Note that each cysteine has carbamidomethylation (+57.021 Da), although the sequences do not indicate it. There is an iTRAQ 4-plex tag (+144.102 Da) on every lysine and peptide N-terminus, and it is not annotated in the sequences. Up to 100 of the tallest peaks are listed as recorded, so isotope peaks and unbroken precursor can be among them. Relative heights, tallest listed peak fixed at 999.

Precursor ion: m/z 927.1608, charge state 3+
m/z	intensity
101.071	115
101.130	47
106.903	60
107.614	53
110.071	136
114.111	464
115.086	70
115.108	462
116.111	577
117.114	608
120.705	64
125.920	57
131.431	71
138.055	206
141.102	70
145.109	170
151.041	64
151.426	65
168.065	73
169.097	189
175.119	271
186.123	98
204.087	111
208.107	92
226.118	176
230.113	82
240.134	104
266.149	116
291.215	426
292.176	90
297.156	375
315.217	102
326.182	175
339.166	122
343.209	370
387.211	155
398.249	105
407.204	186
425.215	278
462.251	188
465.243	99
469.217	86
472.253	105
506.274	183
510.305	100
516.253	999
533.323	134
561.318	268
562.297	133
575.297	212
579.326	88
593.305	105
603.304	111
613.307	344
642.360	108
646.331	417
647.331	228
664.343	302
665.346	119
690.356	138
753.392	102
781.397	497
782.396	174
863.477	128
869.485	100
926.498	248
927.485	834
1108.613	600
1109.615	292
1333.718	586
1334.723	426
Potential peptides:
* NQEPPAPAQQLQPQPAAVQGLEPAR	very strong
Elemental formula: C118[13C]3H195N36[15N]O38
Theoretical neutral mass: 2778.4535 Da
Mass error: +2.6 ppm
Explained intensity: 61%
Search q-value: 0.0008
Protein match: Putative divalent cation/proton antiporter TMEM165 (Tmem165, P52875)
Location: 43-67
Species: Mus musculus
Observed mass: 2778.461 Da
Stretches of unproven order: N1-Q2, P5-A6, P7-Q12, P13-Q14, P15-A17, V18-Q19, G20-L21, P23-A24
Fragment annotation: Imm-Q (101.07), reporter ion (114.11), reporter ion (115.11), reporter ion (116.11), reporter ion (117.11), PA-28 internal (141.10), cleaved tag (145.11), PA internal (169.10), y1 (175.12), QP internal (226.12), APA internal (240.13), PPA internal (266.15), PAQ internal (297.16), y3-17 (326.18), y3 (343.21), b2 (387.21), PAQQ internal (425.22), y9-17^2+ (462.25), PAPAQ internal (465.24), y4 (472.25), b3 (516.25), PPAPAQ internal (562.30), PAPAQQ internal (593.31), b4 (613.31), y6 (642.36), y7-17 (753.39), b6 (781.40), b6 13C (782.40), y8 (869.49), y11 (1108.61), y11 13C (1109.62), y13 (1333.72), y13 13C (1334.72)

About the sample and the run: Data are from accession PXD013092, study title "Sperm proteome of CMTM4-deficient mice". The sample analysed here came from Mus musculus. Sample details: material: sperm; itraq mix: Cmtm4 knockout and wild type. Proteins were cut into peptides with trypsin. Acquired on Q Exactive.